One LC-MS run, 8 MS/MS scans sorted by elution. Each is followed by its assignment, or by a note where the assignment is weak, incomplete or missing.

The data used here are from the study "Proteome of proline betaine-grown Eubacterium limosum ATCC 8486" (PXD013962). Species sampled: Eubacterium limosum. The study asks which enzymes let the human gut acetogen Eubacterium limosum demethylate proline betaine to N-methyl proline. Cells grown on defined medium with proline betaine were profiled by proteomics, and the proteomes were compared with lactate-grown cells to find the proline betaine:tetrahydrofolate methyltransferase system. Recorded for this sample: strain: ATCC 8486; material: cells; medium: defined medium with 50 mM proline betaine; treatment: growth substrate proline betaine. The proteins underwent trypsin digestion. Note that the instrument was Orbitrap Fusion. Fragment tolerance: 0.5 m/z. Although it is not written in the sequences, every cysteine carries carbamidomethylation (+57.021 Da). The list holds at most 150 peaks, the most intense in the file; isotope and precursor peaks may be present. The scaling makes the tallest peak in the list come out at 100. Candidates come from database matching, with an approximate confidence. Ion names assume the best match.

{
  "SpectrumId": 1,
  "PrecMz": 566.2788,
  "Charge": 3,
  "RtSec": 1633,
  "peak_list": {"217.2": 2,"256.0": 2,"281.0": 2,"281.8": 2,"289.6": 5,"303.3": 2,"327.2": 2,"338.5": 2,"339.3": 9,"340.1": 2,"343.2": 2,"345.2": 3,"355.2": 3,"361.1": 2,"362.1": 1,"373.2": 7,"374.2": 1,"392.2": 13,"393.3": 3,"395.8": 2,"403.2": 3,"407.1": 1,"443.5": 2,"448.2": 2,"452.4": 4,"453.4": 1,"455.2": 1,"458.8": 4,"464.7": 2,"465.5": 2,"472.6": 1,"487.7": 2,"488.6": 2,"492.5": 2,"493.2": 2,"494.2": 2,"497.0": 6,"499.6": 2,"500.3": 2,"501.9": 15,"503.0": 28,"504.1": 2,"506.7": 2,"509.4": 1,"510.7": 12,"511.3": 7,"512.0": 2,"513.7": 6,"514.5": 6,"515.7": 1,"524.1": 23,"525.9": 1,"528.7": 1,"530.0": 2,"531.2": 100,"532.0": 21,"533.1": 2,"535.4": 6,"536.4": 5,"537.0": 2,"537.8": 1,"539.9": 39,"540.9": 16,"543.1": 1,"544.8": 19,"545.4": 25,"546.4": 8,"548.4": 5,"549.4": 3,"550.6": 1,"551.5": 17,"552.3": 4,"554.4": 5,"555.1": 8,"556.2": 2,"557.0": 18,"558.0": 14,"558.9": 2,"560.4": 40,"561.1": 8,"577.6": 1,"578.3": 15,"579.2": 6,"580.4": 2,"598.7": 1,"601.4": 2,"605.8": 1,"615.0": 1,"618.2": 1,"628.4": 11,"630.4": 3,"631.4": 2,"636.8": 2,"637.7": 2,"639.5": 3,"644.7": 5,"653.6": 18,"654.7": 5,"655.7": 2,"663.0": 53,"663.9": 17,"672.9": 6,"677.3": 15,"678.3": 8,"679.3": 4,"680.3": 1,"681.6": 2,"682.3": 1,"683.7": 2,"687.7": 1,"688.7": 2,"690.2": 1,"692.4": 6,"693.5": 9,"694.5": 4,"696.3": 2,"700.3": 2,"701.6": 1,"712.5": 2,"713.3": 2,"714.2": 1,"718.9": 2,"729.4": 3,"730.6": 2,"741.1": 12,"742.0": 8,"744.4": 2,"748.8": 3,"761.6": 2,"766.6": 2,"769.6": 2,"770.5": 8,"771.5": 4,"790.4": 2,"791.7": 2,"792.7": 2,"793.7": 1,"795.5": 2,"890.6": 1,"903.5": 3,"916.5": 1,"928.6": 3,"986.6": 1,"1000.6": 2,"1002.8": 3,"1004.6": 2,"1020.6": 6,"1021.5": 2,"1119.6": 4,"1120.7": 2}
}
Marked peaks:
392.2  y3
578.3  y4
677.3  y5
339.3  y5^2
790.4  y6
663.0  y11^2
741.1  y13^2
373.2  b4
1020.6  b10
510.7  b10^2
1119.6  b11
653.6  b12^2
501.9  b10-18^2
551.5  b11-18^2
374.2  b4 isotope
393.3  y3 isotope
579.2  y4 isotope
678.3  y5 isotope
1021.5  b10 isotope
1120.7  b11 isotope
Peptide: N(deam)TGVPVHNSIVWGCR
Probability: 0.95
Error: -0.3 ppm

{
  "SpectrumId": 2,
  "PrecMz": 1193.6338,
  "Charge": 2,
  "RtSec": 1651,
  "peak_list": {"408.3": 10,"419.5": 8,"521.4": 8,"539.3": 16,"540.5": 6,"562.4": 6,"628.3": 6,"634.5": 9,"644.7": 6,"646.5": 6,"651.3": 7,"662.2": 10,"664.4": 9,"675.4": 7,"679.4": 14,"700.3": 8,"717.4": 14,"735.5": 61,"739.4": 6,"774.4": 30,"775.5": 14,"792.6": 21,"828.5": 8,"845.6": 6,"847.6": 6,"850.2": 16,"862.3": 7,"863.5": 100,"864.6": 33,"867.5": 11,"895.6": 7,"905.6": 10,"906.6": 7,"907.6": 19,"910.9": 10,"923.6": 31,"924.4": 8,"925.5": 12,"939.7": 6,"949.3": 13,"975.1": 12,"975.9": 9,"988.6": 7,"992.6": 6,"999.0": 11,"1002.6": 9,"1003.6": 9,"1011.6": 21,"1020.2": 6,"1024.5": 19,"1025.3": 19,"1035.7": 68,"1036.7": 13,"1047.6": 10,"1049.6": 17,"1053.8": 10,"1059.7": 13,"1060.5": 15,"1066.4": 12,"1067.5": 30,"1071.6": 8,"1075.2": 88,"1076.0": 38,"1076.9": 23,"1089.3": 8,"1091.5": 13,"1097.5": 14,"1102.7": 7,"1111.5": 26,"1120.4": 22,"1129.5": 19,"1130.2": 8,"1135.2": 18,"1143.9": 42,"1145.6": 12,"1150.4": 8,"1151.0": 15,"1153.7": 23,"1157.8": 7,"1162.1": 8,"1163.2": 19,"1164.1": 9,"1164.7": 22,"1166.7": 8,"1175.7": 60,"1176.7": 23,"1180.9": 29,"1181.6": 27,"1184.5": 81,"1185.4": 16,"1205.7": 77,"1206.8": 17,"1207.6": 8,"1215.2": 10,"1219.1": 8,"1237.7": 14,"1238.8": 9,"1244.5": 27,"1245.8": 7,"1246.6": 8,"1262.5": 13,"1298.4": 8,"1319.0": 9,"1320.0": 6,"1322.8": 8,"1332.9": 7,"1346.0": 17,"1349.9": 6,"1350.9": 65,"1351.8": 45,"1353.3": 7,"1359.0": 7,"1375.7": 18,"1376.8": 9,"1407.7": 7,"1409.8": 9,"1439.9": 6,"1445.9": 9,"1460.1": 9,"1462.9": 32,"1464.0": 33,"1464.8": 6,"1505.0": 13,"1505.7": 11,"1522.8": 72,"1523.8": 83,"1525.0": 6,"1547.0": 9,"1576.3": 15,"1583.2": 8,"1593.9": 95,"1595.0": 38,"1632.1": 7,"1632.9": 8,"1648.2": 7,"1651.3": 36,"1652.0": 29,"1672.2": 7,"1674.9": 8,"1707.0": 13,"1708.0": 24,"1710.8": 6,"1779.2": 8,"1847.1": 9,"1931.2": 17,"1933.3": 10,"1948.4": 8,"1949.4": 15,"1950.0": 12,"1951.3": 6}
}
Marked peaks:
539.3  y5
735.5  y7
863.5  y8
1035.7  y10
1205.7  y12
1319.0  y13
1375.7  y14
1462.9  y15
1593.9  y16
1707.0  y17
1075.2  y22^2
1143.9  y23^2
679.4  b7
792.6  b8
923.6  b9
1067.5  b11
1180.9  b12
1237.7  b13
1350.9  b14
1407.7  b15
1522.8  b16
1847.1  b19
521.4  y5-18
717.4  y7-18
1359.0  y14-17
1445.9  y15-17
419.5  b4-18
774.4  b8-18
905.6  b9-18
992.6  b10-18
1049.6  b11-18
1332.9  b14-18
1505.0  b16-18
1632.9  b17-18
895.6  a9
1322.8  a14
1184.5  p-18^2
540.5  y5 isotope
864.6  y8 isotope
924.4  b9 isotope
1036.7  y10 isotope
1206.8  y12 isotope
1238.8  b13 isotope
1320.0  y13 isotope
1351.8  b14 isotope
1376.8  y14 isotope
1464.0  y15 isotope
1523.8  b16 isotope
1595.0  y16 isotope
Peptide: VHTVGNAIMSGIGIGDKPVTGYAK with an M+1 precursor
Probability: 0.99

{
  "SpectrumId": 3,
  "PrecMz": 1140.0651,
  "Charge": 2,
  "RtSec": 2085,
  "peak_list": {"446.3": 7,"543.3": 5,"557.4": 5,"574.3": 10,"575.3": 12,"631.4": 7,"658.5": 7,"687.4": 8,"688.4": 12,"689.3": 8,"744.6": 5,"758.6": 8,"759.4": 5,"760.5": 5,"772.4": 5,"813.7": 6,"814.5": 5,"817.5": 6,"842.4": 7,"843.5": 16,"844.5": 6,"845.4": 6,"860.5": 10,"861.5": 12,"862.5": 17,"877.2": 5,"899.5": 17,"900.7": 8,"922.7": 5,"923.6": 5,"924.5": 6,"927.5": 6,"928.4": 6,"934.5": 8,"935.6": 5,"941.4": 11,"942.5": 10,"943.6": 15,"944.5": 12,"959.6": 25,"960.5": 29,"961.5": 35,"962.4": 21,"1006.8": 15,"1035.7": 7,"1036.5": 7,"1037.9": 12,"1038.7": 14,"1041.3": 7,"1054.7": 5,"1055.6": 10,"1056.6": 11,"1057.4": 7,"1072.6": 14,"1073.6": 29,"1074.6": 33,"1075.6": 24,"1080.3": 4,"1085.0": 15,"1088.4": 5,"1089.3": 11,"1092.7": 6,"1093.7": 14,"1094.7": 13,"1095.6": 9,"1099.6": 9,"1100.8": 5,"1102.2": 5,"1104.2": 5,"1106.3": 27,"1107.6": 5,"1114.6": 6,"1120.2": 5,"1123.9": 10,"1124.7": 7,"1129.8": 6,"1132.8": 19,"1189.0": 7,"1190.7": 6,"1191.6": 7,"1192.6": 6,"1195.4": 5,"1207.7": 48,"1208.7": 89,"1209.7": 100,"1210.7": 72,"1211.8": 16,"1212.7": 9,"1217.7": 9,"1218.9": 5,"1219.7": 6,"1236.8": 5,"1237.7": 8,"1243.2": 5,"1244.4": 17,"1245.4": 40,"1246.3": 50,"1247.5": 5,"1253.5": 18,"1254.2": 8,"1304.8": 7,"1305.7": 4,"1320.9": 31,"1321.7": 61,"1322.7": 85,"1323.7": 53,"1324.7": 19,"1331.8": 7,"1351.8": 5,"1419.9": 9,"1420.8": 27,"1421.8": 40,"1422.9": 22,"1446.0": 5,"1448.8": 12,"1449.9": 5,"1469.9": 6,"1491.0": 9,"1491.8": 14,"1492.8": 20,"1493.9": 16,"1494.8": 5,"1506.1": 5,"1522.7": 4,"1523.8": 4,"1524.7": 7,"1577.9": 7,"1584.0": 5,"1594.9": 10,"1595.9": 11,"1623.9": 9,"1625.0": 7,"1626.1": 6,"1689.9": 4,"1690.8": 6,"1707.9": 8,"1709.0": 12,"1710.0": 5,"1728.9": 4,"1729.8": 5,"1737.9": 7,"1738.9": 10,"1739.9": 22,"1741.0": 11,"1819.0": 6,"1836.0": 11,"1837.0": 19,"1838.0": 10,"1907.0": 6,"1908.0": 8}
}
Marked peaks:
446.3  y4
574.3  y5
687.4  y6
758.6  y7
1035.7  y9
1092.7  y10
1207.7  y11
1320.9  y12
1419.9  y13
1491.0  y14
1836.0  y17
543.3  b5
658.5  b6
860.5  b8
959.6  b9
1072.6  b10
557.4  y5-17
1190.7  y11-17
1819.0  y17-17
772.4  b7-17
842.4  b8-18
843.5  b8-17
1054.7  b10-18
1055.6  b10-17
759.4  y7 isotope
844.5  b8-17 isotope
Peptide: SLQDVDMAVIN(deam)GNYALQADLK
Probability: 0.75
Also possible: SLQDVDMAVINGN(deam)YALQADLK (confidence 0.15); anything else (confidence 0.10)
The doubt is over which residue is modified.

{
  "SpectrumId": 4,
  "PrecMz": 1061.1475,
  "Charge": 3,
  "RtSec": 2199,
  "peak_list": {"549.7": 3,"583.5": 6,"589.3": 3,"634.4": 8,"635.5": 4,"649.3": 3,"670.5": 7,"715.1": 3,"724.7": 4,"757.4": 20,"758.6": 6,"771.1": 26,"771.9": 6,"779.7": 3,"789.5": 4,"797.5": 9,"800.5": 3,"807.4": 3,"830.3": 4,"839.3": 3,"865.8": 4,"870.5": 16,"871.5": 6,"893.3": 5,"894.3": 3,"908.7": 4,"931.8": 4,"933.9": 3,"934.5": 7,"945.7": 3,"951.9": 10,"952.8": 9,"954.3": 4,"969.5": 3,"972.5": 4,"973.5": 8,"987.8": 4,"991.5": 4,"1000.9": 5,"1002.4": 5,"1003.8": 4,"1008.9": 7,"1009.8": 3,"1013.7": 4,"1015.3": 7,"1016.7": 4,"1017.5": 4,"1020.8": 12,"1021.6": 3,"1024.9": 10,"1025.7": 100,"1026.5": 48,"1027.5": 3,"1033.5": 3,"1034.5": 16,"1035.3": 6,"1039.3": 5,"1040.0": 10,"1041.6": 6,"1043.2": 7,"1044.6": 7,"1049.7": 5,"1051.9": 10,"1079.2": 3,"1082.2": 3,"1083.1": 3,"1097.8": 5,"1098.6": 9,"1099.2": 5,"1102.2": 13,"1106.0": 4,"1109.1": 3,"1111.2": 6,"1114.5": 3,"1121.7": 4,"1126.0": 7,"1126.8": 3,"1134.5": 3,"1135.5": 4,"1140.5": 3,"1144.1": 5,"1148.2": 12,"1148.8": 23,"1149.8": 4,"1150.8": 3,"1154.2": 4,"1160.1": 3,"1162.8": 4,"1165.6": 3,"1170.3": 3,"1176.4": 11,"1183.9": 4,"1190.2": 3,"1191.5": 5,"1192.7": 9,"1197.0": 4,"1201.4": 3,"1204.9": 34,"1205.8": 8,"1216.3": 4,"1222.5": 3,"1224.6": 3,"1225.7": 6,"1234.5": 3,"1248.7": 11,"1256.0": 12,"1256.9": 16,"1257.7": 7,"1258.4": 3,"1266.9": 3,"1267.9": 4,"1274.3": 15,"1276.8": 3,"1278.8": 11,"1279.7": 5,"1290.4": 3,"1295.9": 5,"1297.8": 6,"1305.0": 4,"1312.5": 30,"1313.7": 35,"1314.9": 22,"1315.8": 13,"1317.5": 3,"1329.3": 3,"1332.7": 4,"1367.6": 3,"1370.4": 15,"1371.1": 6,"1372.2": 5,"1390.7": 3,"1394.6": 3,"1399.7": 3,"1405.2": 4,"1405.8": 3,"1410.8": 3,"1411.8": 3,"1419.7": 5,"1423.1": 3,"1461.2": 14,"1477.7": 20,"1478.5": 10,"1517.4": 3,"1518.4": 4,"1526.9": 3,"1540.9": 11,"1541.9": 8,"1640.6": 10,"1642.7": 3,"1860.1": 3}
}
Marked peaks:
634.4  y5
797.5  y6
1540.9  y12
771.1  y12^2
951.9  y16^2
1176.4  y19^2
1256.0  y20^2
1313.7  y21^2
1370.4  y22^2
670.5  b6
1640.6  b14
1192.7  b20^2
1274.3  b21^2
1278.8  b10 or y10-18
635.5  y5 isotope
1541.9  y12 isotope
Peptide: VKDVIDCWFDSGSMPFAQYHYPFENK with an M+1 precursor
Probability: 0.98

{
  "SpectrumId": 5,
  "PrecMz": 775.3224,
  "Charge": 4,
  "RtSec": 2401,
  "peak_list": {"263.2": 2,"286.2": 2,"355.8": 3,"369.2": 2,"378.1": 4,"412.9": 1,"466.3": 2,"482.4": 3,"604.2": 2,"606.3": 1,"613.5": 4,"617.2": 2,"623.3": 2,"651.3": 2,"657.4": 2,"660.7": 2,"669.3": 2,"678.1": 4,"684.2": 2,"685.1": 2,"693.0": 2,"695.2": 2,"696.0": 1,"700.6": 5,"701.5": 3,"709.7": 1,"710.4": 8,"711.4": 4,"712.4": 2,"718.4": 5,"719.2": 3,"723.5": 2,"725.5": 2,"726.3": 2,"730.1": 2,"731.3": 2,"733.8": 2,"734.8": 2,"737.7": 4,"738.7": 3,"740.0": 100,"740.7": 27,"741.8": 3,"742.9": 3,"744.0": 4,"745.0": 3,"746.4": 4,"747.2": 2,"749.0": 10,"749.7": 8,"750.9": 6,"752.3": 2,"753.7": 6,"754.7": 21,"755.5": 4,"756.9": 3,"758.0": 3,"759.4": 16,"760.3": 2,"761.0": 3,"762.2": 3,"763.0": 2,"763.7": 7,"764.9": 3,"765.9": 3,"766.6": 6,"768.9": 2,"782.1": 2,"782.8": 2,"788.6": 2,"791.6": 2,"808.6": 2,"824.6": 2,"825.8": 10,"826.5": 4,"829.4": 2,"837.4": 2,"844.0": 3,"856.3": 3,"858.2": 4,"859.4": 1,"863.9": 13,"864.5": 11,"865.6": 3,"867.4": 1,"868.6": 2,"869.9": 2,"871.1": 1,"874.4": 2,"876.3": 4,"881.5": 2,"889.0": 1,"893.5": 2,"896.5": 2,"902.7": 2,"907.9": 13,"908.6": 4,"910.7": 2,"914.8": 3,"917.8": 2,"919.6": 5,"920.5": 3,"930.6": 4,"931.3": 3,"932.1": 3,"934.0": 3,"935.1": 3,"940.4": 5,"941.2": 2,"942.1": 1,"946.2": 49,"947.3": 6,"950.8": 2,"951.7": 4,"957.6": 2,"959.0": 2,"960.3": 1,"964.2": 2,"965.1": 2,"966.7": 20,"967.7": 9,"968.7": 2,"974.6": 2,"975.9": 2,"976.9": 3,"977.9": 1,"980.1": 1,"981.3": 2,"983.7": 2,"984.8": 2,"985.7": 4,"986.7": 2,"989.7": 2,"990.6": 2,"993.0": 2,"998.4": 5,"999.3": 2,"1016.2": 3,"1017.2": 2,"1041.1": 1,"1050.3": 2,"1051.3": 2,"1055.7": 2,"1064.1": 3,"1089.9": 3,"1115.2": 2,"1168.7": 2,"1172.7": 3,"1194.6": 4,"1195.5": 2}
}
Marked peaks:
482.4  y4
710.4  y6
824.6  y7
863.9  y22^3
907.9  y23^3
946.2  y24^3
378.1  b3
623.3  b5
998.4  b8
825.8  y14^2 or y21^3
711.4  y6 isotope
999.3  b8 isotope
Peptide: DM(ox)DMNMDEMMSTIHGLEEFNPMLGHR with an M+1 precursor
Probability: 0.80
Also possible: DMDM(ox)NMDEMMSTIHGLEEFNPMLGHR with an M+1 precursor (confidence 0.10)
The doubt is over which residue is modified.

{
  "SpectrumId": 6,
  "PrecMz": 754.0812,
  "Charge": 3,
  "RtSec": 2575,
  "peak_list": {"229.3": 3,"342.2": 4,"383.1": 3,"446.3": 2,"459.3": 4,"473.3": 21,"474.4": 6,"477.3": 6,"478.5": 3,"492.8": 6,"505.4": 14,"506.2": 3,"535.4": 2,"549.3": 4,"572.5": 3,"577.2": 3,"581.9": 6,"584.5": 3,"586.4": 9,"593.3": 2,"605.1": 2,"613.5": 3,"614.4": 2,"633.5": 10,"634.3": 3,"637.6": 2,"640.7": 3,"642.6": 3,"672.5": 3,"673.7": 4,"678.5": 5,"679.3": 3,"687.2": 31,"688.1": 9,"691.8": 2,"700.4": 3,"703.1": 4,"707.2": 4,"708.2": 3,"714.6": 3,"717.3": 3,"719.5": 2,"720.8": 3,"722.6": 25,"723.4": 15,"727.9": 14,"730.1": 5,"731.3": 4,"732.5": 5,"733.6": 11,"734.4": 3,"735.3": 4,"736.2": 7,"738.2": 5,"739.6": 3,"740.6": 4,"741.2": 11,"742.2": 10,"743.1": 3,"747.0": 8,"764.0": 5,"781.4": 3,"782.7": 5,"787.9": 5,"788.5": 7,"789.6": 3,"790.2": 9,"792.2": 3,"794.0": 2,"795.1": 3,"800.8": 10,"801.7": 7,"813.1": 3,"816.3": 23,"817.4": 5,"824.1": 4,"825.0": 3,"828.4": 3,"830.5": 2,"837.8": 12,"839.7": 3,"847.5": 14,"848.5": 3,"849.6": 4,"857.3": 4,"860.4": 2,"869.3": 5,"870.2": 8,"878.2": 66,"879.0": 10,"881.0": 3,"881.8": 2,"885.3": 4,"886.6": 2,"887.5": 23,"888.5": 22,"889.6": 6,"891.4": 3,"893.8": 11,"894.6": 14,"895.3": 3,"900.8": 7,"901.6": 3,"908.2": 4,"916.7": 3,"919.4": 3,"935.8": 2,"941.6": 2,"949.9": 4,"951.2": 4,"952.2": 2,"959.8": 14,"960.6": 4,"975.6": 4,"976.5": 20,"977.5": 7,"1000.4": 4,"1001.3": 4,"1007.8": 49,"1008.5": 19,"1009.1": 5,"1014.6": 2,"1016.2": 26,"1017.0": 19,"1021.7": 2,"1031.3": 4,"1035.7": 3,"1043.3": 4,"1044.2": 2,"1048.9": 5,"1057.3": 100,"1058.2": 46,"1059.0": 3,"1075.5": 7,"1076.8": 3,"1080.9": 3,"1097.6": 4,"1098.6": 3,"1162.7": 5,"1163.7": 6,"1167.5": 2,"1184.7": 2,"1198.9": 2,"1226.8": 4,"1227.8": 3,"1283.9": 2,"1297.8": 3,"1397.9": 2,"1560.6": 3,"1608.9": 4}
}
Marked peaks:
473.3  y4
586.4  y5
733.6  y6
847.5  y7
976.5  y8
1162.7  y10
687.2  y12^2
722.6  y13^2
878.2  y16^2
959.8  y17^2
1016.2  y18^2
505.4  b4
717.3  b6
816.3  b7
887.5  b8
1097.6  b10
1184.7  b11
837.8  b15^2
893.8  b16^2
1007.8  b18^2
1057.3  b19^2
633.5  b12-18^2
474.4  y4 isotope
817.4  b7 isotope
848.5  y7 isotope
977.5  y8 isotope
1098.6  b10 isotope
Peptide: VELYPDVAPISVENFLNLVK with an M+1 precursor
Probability: 0.99

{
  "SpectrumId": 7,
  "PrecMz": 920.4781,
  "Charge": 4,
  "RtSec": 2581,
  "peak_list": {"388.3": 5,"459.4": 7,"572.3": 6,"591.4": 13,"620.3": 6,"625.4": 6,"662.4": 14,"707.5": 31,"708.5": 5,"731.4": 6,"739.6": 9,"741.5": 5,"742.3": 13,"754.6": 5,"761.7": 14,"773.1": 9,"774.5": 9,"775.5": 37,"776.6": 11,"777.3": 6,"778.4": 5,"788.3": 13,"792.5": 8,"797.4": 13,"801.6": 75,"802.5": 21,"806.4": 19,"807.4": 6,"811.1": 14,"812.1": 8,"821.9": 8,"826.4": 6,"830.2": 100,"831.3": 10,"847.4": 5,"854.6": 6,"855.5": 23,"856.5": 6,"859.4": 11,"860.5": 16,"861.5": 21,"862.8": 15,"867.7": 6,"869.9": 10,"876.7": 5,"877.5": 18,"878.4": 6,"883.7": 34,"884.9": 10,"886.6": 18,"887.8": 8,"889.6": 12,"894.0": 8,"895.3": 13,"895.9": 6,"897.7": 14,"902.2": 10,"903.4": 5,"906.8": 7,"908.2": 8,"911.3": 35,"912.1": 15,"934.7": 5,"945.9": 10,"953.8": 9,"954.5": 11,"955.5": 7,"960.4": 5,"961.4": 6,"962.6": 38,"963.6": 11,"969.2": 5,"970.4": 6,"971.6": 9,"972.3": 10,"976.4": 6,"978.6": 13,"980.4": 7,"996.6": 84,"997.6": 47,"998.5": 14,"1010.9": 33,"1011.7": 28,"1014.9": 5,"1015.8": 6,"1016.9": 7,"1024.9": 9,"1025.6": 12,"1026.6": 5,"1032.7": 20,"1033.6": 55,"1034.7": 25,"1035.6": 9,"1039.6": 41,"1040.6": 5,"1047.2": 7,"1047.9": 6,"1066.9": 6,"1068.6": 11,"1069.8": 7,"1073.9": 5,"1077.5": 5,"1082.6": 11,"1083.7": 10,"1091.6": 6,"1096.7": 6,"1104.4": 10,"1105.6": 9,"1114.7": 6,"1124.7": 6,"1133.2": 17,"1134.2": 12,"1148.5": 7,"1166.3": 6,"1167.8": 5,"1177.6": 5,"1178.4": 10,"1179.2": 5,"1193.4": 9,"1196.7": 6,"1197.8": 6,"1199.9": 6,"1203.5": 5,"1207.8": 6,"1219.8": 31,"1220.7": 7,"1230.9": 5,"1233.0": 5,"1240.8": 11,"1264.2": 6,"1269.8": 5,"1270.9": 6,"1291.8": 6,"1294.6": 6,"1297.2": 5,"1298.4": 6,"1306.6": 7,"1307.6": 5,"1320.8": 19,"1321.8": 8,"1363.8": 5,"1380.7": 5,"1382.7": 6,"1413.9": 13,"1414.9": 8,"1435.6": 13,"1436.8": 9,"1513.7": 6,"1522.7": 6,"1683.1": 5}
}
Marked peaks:
591.4  y5
662.4  y6
775.5  y7
1032.7  y10
1413.9  y14
707.5  y14^2
773.1  y15^2
801.6  y16^2
830.2  y17^2
886.6  y18^2
971.6  y20^2
1207.8  y24^2
625.4  b6
754.6  b7
883.7  b8
996.6  b9
954.5  b18^2
1010.9  b19^2
1039.6  b20^2
962.6  y20-18^2
978.6  b9-18
776.6  y7 isotope
884.9  b8 isotope
997.6  b9 isotope
1414.9  y14 isotope
Peptide: VAELIVEEIPN(deam)GACLQLGIGGMPNAVGSLIAESDLK
Probability: 0.85
Also possible: anything else (confidence 0.15)
Error: -1.7 ppm

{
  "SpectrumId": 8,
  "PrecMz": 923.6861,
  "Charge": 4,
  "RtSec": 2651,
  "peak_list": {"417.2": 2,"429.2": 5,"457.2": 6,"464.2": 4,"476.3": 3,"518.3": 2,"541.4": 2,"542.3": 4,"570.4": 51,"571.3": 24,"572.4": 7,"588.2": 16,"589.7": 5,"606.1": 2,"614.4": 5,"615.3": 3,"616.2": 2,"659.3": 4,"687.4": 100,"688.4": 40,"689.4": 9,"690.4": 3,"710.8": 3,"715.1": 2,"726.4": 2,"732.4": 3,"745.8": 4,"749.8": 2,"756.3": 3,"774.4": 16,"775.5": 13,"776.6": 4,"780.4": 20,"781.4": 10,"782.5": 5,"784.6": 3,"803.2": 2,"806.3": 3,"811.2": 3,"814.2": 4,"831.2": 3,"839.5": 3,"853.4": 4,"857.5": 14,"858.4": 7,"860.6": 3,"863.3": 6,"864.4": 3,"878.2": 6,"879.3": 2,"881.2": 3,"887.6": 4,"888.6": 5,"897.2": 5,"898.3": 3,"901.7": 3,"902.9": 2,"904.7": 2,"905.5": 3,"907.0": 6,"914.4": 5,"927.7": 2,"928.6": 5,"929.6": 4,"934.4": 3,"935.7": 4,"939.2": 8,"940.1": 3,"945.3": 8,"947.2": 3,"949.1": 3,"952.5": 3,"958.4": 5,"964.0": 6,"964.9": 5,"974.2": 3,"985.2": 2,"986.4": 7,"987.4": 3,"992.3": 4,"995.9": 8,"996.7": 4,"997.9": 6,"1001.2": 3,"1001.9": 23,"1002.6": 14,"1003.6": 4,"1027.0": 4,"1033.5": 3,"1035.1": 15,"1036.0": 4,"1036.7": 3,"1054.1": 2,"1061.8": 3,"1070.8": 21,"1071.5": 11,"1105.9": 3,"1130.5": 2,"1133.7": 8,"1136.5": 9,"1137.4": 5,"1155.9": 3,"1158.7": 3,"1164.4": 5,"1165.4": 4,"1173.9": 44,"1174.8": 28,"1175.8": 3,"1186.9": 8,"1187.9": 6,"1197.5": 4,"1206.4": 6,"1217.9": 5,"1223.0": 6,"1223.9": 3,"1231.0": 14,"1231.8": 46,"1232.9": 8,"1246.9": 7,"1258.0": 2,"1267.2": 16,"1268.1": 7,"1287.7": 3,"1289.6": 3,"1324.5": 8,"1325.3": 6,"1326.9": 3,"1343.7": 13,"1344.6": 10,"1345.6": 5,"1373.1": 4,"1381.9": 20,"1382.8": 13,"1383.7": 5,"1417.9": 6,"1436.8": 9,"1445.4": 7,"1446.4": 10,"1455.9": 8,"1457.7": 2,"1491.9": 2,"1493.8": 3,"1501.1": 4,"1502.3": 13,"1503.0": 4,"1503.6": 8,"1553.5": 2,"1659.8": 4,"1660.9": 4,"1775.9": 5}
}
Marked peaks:
476.3  y4
687.4  y6
857.5  y8
928.6  y9
1173.9  y21^2
1231.8  y22^2
1267.2  y23^2
1324.5  y24^2
1381.9  y25^2
1071.5  b19^2
688.4  y6 isotope
858.4  y8 isotope
Peptide: MDVLLPLFDDADPTWELVAMTCDN(deam)AGIPNTVEK
Probability: 0.30
Also possible: anything else (confidence 0.70)